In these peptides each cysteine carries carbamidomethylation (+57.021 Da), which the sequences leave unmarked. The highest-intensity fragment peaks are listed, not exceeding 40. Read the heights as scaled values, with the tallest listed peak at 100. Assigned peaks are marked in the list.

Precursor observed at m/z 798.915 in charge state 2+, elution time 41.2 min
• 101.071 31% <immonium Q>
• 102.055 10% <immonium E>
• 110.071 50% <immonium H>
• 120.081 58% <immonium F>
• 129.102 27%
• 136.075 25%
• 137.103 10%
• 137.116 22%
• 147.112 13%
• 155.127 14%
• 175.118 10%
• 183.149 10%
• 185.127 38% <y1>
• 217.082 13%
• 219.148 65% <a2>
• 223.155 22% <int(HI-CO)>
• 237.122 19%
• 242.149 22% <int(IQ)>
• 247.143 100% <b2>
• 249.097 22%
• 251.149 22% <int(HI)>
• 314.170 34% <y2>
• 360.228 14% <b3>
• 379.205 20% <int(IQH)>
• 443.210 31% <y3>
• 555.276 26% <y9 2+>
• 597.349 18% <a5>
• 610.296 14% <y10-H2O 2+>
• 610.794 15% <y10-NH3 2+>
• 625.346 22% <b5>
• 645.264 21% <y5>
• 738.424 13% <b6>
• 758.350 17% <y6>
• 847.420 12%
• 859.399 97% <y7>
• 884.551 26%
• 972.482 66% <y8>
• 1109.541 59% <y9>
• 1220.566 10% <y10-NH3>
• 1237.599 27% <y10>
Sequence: VFIQHITLSDEER[Label:13C(6)15N(4)], probability 99%
Mods: a heavy SILAC label on R13
Formula: C64[13C]6H111N15[15N]4O23
Calculated mass: 1595.8183 Da
Share of listed intensity explained: 81%
Cleavages seen: 10 of 12
Precursor neutral mass: 1595.815 Da
Residues the ladder does not order: V1-F2, S9-D10

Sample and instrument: Sample species: Homo sapiens. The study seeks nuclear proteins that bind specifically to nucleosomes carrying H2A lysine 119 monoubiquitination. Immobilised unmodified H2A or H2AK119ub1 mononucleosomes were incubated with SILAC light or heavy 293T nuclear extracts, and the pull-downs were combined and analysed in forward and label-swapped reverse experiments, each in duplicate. Sample details: strain: HEK293T; material: nuclear extract pull-down; extract: mononucleosome pull-down, in-gel digest; bait: H2AK119ub1 mononucleosome and unmodified H2A mononucleosome mixed. The proteins underwent trypsin digestion. Fragment spectra were generated by HCD and measured on Q Exactive.